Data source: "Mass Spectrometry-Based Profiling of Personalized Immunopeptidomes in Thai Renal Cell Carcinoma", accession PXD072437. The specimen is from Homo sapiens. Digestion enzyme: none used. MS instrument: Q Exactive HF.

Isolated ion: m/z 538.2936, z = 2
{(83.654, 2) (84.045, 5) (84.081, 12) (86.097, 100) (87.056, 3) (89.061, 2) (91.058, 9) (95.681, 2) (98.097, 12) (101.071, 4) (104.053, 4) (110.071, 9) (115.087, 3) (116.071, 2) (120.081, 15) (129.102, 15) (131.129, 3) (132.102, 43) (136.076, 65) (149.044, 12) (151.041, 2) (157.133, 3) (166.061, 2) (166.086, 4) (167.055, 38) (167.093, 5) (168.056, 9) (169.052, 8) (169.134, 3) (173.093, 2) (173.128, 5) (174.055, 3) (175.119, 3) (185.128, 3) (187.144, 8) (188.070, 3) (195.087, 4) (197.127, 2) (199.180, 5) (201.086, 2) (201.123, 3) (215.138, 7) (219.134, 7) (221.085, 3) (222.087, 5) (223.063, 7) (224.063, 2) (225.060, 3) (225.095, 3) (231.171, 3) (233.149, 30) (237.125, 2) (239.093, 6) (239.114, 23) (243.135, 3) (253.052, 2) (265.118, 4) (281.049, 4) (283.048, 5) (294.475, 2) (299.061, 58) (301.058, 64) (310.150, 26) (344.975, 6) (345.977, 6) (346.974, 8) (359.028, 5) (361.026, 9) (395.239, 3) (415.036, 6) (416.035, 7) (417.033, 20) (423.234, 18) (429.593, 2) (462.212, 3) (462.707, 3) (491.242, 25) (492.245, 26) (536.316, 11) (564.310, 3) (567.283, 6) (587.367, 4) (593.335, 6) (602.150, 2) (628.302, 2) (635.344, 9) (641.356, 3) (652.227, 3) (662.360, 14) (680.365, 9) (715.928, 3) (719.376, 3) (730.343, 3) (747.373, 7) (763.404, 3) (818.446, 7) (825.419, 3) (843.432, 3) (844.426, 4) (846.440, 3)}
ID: THALLGSYTL
Match confidence: secure
Mods: none
Theoretical neutral mass: 1074.5710 Da
Error: +1.6 ppm
Matched intensity: 39%
Cleavages seen: 8 of 9
Source protein: Band 4.1-like protein 2 (EPB41L2, O43491)
Stretches of unproven order: T1-H2
Fragment annotation: 86.097 = L/I immonium | 136.076 = Y immonium | 132.102 = y_1 | 233.149 = y_2 | 310.150 = b_3 | 239.114 = b_2 | 423.234 = b_4 | 662.360 = b_7-H2O | 536.316 = b_5 | 680.365 = b_7 | 110.071 = H immonium | 635.344 = y_6-H2O | 215.138 = y_2-H2O | 593.335 = b_6 | 843.432 = b_8 | 395.239 = a_4 | 825.419 = b_8-H2O